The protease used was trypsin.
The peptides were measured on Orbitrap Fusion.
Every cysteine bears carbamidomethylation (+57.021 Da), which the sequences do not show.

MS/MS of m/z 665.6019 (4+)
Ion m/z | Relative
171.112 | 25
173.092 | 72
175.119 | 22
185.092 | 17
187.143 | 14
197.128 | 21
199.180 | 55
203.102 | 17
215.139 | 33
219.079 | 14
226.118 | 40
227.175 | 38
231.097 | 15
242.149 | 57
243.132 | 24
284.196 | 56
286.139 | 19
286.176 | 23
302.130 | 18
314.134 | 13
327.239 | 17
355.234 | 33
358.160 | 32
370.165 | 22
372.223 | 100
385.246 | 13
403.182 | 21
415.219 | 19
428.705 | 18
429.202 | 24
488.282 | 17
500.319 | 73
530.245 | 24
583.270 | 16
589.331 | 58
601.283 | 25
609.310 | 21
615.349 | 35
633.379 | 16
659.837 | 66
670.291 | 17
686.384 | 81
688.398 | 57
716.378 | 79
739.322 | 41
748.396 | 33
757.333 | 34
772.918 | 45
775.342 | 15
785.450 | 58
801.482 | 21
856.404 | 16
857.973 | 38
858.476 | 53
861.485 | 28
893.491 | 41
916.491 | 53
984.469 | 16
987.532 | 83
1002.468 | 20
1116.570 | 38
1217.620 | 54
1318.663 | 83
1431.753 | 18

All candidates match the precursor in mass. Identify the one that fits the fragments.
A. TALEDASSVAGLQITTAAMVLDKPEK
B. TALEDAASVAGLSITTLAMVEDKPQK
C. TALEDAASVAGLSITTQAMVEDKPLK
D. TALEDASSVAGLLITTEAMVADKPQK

D, which is TALEDASSVAGLLITTEAMVADKPQK. Matches (b and y ions) = 10 for A, 8 for B, 5 for C and 24 for D.

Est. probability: 99%
Marked peaks:
* 372.223 = y3
* 500.319 = y4
* 615.349 = y5
* 686.384 = y6
* 785.450 = y7
* 916.491 = y8
* 987.532 = y9
* 1116.570 = y10
* 1217.620 = y11
* 609.310 = y11^2+
* 1318.663 = y12
* 659.837 = y12^2+
* 1431.753 = y13
* 716.378 = y13^2+
* 772.918 = y14^2+
* 857.973 = y16^2+
* 893.491 = y17^2+
* 173.092 = b2
* 286.176 = b3
* 415.219 = b4
* 530.245 = b5
* 601.283 = b6
* 775.342 = b8
* 1002.468 = b11
* 242.149 = y4-NH3^2+
* 583.270 = b6-H2O
* 757.333 = b8-H2O
* 856.404 = b9-H2O
* 984.469 = b11-H2O
* 171.112 = int(VA)
* 185.092 = int(TT-H2O)
* 187.143 = int(IT-CO)
* 197.128 = int(IT-H2O)
* 199.180 = int(LL-CO)
* 203.102 = int(TT)
* 215.139 = int(IT)
* 226.118 = int(PQ)
* 227.175 = int(LL)
* 231.097 = int(TE)
* 243.132 = int(LE)
* 284.196 = int(GLL)
* 286.139 = int(VAD)
* 355.234 = int(AGLL)
* 358.160 = int(LED)
* 403.182 = int(TTEA)
* 858.476 = y16^2+ 13C